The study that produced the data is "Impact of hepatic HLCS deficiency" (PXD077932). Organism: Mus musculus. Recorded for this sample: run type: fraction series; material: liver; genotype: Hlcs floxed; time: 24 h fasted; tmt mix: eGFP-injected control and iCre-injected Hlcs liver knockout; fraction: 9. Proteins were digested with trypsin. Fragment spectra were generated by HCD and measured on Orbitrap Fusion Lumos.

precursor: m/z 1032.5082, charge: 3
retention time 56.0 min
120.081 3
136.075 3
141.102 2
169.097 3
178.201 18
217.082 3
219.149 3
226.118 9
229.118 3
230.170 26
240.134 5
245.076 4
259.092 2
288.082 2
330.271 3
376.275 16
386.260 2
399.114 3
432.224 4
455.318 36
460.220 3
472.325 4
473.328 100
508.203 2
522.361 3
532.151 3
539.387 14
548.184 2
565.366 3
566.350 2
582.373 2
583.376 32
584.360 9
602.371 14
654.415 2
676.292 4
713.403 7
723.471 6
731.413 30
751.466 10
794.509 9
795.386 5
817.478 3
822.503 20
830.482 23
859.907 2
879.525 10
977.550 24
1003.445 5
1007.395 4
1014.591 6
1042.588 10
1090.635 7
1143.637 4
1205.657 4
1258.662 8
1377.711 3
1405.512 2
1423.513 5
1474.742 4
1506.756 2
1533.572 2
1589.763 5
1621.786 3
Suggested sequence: K(tmt)PQPAAGYTDSEDEGDDLFVEEPK(tmt)
Probability: 98%
PTMs: a TMT 6/10/11-plex tag on K1 and a TMT 6/10/11-plex tag on K24
Precursor mass error: +0.1 ppm
Backbone bonds with an ion: 19 of 23
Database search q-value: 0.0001
Protein: Transport and Golgi organization protein 1 homolog (Mia3, Q8BI84)
Residues: 411-434
Species: Mus musculus
Observed mass: 3094.503 Da
Residues the ladder does not order: K1-P2, P4-A5, S11-E12, G15-D16
Fragment matches: 473.328 is y2, 455.318 is b2, 583.376 is b3, 731.413 is y4, 230.170 is tag ion, 977.550 is y6, 830.482 is y5, 822.503 is b6, 376.275 is y1, 602.371 is y3, 751.466 is b5, 1042.588 is b8, 879.525 is b7, 584.360 is y3-H2O, 226.118 is internal PQ, 794.509 is a6, 1258.662 is b10, 1090.635 is y7, 713.403 is y4-H2O, 723.471 is a5, 1014.591 is a8, 1003.445 is b17^2, 240.134 is internal PAA, 795.386 is b13^2, 1589.763 is b13, 1143.637 is b9, 245.076 is internal ED, 1205.657 is y8, 1474.742 is b12, 136.075 is immonium Y, 169.097 is internal PA, 120.081 is immonium F, 565.366 is b3-H2O, 229.118 is internal DL, 330.271 is a1, 217.082 is internal TD, 1621.786 is y12, 460.220 is internal PAAGY, 1377.711 is y10, 566.350 is b3-NH3, 859.907 is b14^2, 141.102 is internal PA-CO, 259.092 is internal EE, 288.082 is internal GDD, 1506.756 is y11